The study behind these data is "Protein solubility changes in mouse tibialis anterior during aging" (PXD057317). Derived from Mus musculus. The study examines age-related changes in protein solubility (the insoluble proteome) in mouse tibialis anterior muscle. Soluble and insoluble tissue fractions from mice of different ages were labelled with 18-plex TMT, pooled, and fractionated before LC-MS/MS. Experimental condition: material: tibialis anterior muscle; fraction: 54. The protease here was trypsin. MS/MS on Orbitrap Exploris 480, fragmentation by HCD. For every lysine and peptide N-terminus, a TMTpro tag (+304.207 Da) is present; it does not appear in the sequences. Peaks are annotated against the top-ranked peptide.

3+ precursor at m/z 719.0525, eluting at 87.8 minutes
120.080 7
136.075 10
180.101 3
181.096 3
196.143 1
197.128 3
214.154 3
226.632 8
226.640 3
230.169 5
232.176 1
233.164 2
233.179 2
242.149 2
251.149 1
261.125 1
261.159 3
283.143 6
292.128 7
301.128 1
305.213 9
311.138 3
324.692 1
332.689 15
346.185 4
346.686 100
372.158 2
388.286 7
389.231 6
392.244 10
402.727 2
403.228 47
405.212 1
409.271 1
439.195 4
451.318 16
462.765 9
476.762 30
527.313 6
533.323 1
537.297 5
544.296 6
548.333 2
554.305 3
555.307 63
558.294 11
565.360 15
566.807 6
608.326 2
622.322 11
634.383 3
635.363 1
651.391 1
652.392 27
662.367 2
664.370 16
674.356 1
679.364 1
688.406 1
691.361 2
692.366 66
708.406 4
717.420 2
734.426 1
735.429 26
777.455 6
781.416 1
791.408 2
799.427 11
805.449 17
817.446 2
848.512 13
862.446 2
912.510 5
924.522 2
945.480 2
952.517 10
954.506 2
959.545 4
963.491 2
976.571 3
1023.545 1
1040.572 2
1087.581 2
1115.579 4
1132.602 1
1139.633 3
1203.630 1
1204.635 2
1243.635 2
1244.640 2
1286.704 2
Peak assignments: y1 +K at 451.318, y2 +N at 565.360, y3 +S at 652.392, y4 +M[Oxidation] at 799.427, y5 +I at 912.510, y6 +Q at 1040.572, y7 +Y at 1203.630, b1 +S at 392.244, b2 +Y at 555.307, b3 +H at 692.366, b3 2+ at 346.686, b4 +I at 805.449, b4 2+ at 403.228, b5 +F at 952.517, b5 2+ at 476.762, b6 +Y at 1115.579, b6 2+ at 558.294, b7 +Q at 1243.635, b7 2+ at 622.322, y2-NH3 at 548.333, y3-H2O at 634.383, y3-NH3 at 635.363, y4-CH4SO at 735.429, y4-H2O at 781.416, y5-CH4SO at 848.512, y6-CH4SO at 976.571, y6-NH3 at 1023.545, y7-CH4SO at 1139.633, y8-CH4SO at 1286.704, b2-H2O at 537.297, b3-H2O at 674.356, a2 at 527.313, a3 at 664.370, a4 at 777.455, a5 at 924.522, a6 at 1087.581, int(QI-CO) at 214.154, int(IF-CO) at 233.164, int(QI) at 242.149, int(HI) at 251.149, int(IM[Oxidation]) at 261.125, int(IF) at 261.159, int(FY-CO) at 283.143, int(YQ) at 292.128, int(YH) at 301.128, int(FY) at 311.138, int(YQI) at 405.212, int(FYQ) at 439.195, F immonium at 120.080, Y immonium at 136.075, whole tag at 305.213, b7 13C at 1244.640
Leading candidate: SYHIFYQIM[Oxidation]SNK
Reliability: 99%
Molecular formula: C87[13C]14H153N19[15N]4O26S; Monoisotopic mass: 2154.1429 Da; Observed mass: 2154.136 Da; Order not fixed by the main ion series: none